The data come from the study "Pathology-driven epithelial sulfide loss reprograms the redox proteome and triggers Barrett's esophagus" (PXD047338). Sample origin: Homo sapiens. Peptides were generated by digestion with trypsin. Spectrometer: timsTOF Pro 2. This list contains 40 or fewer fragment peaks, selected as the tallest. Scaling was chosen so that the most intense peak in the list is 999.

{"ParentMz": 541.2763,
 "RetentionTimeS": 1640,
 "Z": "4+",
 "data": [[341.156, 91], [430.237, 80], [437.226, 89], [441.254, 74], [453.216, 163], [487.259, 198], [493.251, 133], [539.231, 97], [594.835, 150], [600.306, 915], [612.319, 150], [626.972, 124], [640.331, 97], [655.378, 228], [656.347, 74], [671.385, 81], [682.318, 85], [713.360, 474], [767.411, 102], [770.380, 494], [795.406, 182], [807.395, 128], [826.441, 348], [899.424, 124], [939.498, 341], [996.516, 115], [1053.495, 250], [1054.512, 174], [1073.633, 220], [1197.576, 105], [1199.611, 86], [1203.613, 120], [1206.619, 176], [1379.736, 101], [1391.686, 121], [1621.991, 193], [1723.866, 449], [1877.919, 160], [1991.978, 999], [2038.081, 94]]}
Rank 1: GLP[+15.9949]GVAGRP[+15.9949]GAKGP[+15.9949]EGP[+15.9949]P[+15.9949]GPTGR 35%
Precursor neutral mass: 2161.076 Da
Explained peaks: 430.237 = y4; 487.259 = y5; 600.306 = y6; 626.972 = y20+++; 713.360 = y7; 770.380 = y8; 899.424 = y9; 1197.576 = y12; 1991.978 = y21